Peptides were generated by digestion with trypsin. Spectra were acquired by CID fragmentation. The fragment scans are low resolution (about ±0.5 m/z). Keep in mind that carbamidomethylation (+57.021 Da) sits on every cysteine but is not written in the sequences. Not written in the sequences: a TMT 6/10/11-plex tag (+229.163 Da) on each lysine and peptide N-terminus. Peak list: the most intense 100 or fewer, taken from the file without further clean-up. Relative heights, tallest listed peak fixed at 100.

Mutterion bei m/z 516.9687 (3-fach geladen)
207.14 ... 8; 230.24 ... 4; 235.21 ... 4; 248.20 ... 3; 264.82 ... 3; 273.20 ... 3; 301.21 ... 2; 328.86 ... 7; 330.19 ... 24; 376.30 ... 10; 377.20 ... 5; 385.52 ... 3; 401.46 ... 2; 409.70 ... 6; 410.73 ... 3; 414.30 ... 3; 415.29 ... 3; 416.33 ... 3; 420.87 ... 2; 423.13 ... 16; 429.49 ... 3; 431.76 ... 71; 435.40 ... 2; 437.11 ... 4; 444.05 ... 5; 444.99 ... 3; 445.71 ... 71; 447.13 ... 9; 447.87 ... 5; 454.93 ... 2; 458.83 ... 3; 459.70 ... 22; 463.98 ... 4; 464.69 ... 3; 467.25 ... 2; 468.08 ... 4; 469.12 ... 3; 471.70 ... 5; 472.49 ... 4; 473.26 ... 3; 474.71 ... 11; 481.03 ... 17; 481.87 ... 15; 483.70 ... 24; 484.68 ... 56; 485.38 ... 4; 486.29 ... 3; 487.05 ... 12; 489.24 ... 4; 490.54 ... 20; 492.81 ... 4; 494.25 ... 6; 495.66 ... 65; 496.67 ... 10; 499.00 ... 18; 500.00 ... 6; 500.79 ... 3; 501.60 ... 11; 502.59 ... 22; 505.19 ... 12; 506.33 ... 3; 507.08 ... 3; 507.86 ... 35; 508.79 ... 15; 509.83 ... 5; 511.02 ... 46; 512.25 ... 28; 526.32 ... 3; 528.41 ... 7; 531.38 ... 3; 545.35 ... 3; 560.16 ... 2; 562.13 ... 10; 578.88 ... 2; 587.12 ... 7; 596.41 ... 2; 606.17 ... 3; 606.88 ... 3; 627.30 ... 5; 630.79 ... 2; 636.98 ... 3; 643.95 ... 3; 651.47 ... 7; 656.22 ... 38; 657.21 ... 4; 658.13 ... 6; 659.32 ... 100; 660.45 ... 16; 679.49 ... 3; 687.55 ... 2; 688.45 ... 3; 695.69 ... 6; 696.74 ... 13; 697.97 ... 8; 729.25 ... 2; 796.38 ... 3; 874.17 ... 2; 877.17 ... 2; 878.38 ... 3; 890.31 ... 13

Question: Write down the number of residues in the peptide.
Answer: 10 residues long.

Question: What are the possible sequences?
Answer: ALNQPHPGEK, 99%

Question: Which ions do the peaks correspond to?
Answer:
* 301.21 = b1
* 330.19 = y4++
* 376.30 = y1
* 414.30 = b2
* 445.71 = b6++
* 447.13 = y6++
* 505.19 = y2
* 506.33 = y2 13C
* 562.13 = y3
* 656.22 = b4
* 657.21 = b4 13C
* 659.32 = y4
* 660.45 = y4 13C
* 796.38 = y5
* 890.31 = b6